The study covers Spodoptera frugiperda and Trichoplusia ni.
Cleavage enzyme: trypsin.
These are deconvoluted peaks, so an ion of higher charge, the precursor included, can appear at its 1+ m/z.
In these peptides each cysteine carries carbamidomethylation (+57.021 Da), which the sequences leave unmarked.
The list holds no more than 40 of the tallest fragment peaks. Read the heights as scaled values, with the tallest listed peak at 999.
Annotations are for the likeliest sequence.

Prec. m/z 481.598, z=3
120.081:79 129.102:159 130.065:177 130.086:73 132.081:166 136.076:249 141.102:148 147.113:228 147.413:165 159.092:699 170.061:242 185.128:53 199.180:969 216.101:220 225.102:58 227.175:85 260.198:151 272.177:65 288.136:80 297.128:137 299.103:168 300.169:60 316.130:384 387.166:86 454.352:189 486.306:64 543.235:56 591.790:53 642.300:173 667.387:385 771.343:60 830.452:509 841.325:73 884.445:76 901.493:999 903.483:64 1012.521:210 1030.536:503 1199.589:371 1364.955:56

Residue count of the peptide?
It has 12 residues.

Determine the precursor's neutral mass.
1441.772 Da, found by subtracting 1.00728 from the m/z and multiplying the difference by 3.

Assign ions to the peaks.
147.113  y1 +K
260.198  y2 +L
667.387  y6
830.452  y7 +Y
901.493  y8 +A
1030.536  y9 +E
227.175  b2 +II
129.102  y1-H2O
130.086  y1-NH3
1012.521  y9-H2O
1199.589  y10-NH3
199.180  a2
272.177  internal-IW-CO
288.136  internal-WE-CO
300.169  internal-IW
316.130  internal-WE
387.166  internal-WEA
136.076  imm. Y
159.092  imm. W

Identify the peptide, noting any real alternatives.
IIWEAYGNHVLK - 99%

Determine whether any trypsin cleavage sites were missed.
Missed sites: 0.

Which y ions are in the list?
y1, y2, y6, y7, y8 and y9.